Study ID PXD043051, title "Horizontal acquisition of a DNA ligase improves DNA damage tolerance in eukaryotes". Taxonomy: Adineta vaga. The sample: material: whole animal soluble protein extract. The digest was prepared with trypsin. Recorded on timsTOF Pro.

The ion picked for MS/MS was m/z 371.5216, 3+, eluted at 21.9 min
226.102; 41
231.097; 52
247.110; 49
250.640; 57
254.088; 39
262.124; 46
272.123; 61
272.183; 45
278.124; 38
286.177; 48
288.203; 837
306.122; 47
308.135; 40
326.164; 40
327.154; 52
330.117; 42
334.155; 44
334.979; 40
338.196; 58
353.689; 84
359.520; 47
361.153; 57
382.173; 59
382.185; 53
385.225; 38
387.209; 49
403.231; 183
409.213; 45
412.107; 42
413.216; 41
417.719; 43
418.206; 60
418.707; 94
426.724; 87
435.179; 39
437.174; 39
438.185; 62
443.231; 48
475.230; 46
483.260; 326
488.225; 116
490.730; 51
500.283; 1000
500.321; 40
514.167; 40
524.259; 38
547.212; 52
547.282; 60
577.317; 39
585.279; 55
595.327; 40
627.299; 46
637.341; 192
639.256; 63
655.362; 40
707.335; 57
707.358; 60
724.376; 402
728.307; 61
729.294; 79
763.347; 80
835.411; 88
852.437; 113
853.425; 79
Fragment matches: y2 288.20, y3 403.23, y4 500.28, y5 637.34, y6 724.38, y7 852.44, y7++ 426.72, y3-H2O 385.23, y4-NH3 483.26, y6-NH3 707.36, y6-H2O++ 353.69, y7-NH3 835.41, y7-H2O++ 417.72, y7-NH3++ 418.21
Possible sequences:
* PYQSHPDLR | firm
PTMs: none
Chemical formula: C49H73N15O15
Calculated mass: 1111.5411 Da
Mass error: +1.7 ppm
Cleavages seen: 6 of 8
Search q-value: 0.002
Stretches of unproven order: P1-Y2, L8-R9